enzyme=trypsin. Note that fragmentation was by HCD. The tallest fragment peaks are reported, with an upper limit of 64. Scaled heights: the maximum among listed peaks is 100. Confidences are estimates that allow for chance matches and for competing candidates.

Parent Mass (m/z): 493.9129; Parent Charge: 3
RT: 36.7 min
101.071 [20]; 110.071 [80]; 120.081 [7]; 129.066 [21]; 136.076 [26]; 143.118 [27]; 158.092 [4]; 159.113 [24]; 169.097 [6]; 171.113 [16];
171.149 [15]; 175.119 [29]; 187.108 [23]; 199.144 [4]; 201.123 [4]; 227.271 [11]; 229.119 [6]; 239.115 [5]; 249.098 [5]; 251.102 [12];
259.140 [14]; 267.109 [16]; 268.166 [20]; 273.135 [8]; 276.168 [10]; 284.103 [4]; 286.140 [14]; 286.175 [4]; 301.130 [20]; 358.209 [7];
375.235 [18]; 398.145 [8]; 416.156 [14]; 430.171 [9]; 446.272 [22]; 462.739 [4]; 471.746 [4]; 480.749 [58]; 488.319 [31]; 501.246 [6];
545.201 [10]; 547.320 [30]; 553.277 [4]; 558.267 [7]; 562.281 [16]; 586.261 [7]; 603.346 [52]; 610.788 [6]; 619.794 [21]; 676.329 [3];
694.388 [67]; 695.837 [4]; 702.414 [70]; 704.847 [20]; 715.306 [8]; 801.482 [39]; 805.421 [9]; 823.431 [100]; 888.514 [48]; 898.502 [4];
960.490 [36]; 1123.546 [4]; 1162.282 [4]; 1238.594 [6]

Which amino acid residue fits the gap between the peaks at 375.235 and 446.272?
The difference is 71.037, which corresponds to alanine (A), residue mass 71.037.

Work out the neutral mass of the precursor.
The m/z less the proton mass (1.00728), all multiplied by 3, is 1478.717 Da.

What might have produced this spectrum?
AGLDYHEFTAVTR
Match probability: 99%

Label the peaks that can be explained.
* 175.119 = y1
* 276.168 = y2
* 375.235 = y3
* 446.272 = y4
* 547.320 = y5
* 694.388 = y6
* 823.431 = y7
* 960.490 = y8
* 480.749 = y8++
* 1123.546 = y9
* 562.281 = y9++
* 619.794 = y10++
* 676.329 = y11++
* 704.847 = y12++
* 129.066 = b2
* 158.092 = y1-NH3
* 259.140 = y2-NH3
* 358.209 = y3-NH3
* 805.421 = y7-H2O
* 471.746 = y8-H2O++
* 553.277 = y9-H2O++
* 610.788 = y10-H2O++
* 695.837 = y12-H2O++
* 101.071 = a2
* 143.118 = int. GL-CO
* 171.113 = int. GL
* 201.123 = int. VT
* 229.119 = int. LD
* 239.115 = int. HE-CO
* 249.098 = int. HE-H2O
* 267.109 = int. HE
* 273.135 = int. YH-CO
* 286.140 = int. GLD
* 301.130 = int. YH
* 416.156 = int. DYH
* 430.171 = int. YHE
* 545.201 = int. DYHE
* 110.071 = immonium H
* 120.081 = immonium F
* 136.076 = immonium Y

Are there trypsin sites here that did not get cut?
There are none.

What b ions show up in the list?
b2.

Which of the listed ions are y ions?
y1, y2, y3, y4, y5, y6, y7, y8, y9, y10, y11 and y12.

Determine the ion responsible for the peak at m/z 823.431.
The ion y7 gives the peak at m/z 823.431; it corresponds to the last 7 residues (EFTAVTR), charge 1+.